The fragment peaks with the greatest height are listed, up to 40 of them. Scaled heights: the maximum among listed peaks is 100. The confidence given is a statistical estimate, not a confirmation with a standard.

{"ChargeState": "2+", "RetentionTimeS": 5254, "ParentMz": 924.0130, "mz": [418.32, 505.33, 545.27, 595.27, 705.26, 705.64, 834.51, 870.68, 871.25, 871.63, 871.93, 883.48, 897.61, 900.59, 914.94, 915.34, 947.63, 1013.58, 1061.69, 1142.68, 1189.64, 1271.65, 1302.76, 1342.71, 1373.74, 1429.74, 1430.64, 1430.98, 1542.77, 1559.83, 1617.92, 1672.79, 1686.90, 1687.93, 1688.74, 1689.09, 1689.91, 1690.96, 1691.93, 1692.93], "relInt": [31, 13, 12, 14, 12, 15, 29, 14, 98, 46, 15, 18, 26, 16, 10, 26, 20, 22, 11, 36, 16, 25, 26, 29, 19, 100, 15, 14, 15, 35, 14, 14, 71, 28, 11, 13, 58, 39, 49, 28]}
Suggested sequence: [+304.2071]-LSAEELNQLAGEIR - 99%
Modifications: a TMTpro tag on the N-terminus; Chemical formula: C73[13C]7H136N20[15N]2O27; Calculated mass: 1846.0121 Da; Mass error: -0.3 ppm; Share of listed intensity explained: 48%; Bonds covered: 12 of 13; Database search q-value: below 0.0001; Protein match: 1-deoxy-D-xylulose-5-phosphate synthase (dxs, A0A291QIA1); Location: 16-29; Protein's organism: Streptomyces formicae
Ions assigned: 1429.74 is y13, 1142.68 is y10, 1559.83 is b12, 418.32 is b1, 834.51 is b5, 1342.71 is y12, 915.34 is prec-18^2, 1302.76 is b9, 1271.65 is y11, 1013.58 is y9, 947.63 is b6, 1373.74 is b10, 883.48 is y8-17, 1189.64 is b8, 900.59 is y8, 1430.64 is y13 iso1, 1542.77 is b12-17, 1672.79 is b13, 505.33 is b2, 545.27 is y5, 1061.69 is b7

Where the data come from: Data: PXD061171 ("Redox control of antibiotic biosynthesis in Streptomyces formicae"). The sample comes from Streptomyces formicae. The study examines how the formicamycin biosynthetic gene cluster in Streptomyces formicae is regulated by its pathway-specific regulators, including the redox-sensitive MarR-family repressor ForJ. Whole-cell proteomics compared wild type with a forJ deletion mutant grown on solid medium, using TMT16plex multiplexing with high-pH reversed-phase fractionation. Sample conditions: material: whole-cell biomass; medium: SFM agar; time: 5 days growth. The digest was prepared with trypsin. Instrument: Orbitrap Eclipse (fragmentation by CID). Fragment tolerance: 0.5 m/z.